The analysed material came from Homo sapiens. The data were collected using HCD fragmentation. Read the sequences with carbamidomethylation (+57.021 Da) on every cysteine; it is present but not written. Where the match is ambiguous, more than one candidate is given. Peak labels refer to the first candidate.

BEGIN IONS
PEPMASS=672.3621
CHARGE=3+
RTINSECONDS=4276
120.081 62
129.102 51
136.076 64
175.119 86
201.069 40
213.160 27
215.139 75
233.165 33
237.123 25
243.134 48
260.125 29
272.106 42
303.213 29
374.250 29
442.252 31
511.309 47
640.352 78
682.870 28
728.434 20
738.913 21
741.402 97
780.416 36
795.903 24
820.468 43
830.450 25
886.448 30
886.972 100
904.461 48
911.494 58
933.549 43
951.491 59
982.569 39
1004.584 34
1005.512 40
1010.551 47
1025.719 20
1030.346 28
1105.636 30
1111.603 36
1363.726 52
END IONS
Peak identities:
- y1, 175.119
- y2, 303.213
- y3, 374.250
- y4, 511.309
- y5, 640.352
- y6, 741.402
- y7, 904.461
- y8, 1005.512
- y13^2, 780.416
- y15^2, 886.972
- y16^2, 951.491
- b2, 243.134
- b8, 911.494
- b9, 1010.551
- b10, 1111.603
- y7-H2O, 886.448
- a2, 215.139
- a9, 982.569
- VI internal, 213.160
- immonium Y, 136.076
Best candidate: LENVIRDAVTYTEHAKR (near certain, 99%)
PTMs: none
Molecular formula: C87H143N27O28
Monoisotopic mass: 2014.0596 Da
Bond coverage: 12 of 16
Protein match: Histone H4 (H4C1, P62805)
Precursor neutral mass: 2014.064 Da
Residues the ladder does not order: N3-V4, I5-A8